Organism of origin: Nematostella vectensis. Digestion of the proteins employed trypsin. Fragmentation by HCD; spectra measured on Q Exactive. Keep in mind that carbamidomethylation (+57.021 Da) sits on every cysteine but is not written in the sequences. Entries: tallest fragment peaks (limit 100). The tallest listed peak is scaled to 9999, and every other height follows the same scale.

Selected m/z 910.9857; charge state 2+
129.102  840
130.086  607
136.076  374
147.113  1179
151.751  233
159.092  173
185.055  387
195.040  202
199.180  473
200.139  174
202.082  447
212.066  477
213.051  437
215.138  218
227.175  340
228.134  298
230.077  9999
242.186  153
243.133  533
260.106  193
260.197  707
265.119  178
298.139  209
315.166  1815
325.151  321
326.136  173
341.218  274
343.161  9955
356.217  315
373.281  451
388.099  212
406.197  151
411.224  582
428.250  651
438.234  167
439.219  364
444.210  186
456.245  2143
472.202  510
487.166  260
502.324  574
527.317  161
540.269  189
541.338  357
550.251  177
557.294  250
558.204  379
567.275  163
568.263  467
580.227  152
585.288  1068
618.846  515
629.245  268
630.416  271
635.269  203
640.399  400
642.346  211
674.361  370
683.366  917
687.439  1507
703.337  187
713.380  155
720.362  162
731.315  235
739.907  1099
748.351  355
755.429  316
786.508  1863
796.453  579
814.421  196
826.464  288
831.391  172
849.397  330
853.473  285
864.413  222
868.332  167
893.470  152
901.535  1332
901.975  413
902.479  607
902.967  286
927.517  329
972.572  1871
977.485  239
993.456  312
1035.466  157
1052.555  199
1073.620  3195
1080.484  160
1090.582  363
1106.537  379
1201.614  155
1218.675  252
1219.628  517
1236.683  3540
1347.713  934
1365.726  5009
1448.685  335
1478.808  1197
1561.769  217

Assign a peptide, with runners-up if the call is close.
* DNLIEYTADVGKELLK | 99%

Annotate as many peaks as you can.
y1	147.11
y2	260.20
y3	373.28
y4	502.32
y5	630.42
y6	687.44
y7	786.51
y8	901.54
y9	972.57
y10	1073.62
y11	1236.68
y11++	618.85
y12	1365.73
y12++	683.37
y13	1478.81
y13++	739.91
y14++	796.45
y15++	853.47
b2	230.08
b3	343.16
b4	456.25
b5	585.29
b6	748.35
b7	849.40
b9	1035.47
b13	1448.69
b14	1561.77
y1-H2O	129.10
y1-NH3	130.09
y2-H2O	242.19
y11-H2O	1218.68
y12-H2O	1347.71
y12-H2O++	674.36
b2-H2O	212.07
b2-NH3	213.05
b3-H2O	325.15
b3-NH3	326.14
b4-H2O	438.23
b4-NH3	439.22
b5-H2O	567.28
b5-NH3	568.26
b7-H2O	831.39
a2	202.08
a3	315.17
a4	428.25
a5	557.29
precursor-H2O++	901.98
precursor-NH3++	902.48
int. LI-CO	199.18
int. NL-CO	200.14
int. IE-CO	215.14
int. LI	227.18
int. NL	228.13
int. IE	243.13
int. YT	265.12
int. NLI	341.22
int. LIE	356.22
int. IEY	406.20
Y immonium	136.08

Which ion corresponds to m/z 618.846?
That's y11++ at m/z 618.846, in other words the last 11 residues (YTADVGKELLK), charge 2+.

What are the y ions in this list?
y1, y2, y3, y4, y5, y6, y7, y8, y9, y10, y11, y12, y13, y14 and y15.

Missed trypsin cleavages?
The chain stayed uncut after K12, which makes 1.

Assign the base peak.
The peak at m/z 230.077 belongs to b2, i.e. the first 2 residues (DN), charge 1+.